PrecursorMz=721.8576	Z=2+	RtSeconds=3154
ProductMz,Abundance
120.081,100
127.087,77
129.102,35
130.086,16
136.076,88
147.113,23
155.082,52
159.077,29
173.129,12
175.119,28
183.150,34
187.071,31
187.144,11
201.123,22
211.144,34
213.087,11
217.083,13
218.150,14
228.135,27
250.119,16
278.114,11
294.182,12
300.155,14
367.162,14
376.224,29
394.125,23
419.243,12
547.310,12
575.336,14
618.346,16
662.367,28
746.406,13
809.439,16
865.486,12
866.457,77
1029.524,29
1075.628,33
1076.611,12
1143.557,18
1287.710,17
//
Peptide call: DALNYGFSGVMLR
Chance of being right: 99%
PTMs: none
Explained intensity: 50%
Protein's organism: Mus musculus
Observed mass: 1441.701 Da
Assignments:
120.081 → imm. F
136.076 → imm. Y
159.077 → a2
175.119 → y1
187.071 → b2
228.135 → int. LN
250.119 → int. NY-CO
278.114 → int. NY
300.155 → b3
419.243 → y3
575.336 → y5
662.367 → y6
809.439 → y7
866.457 → y8
1029.524 → y9
1143.557 → y10

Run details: The material is from Mus musculus. Sample conditions: material: kidney mitochondrial membranes; genotype: wild type; health: healthy; time: age 4-5 weeks. Protease for the digest: trypsin. Which instrument and fragmentation? Q Exactive HF and HCD.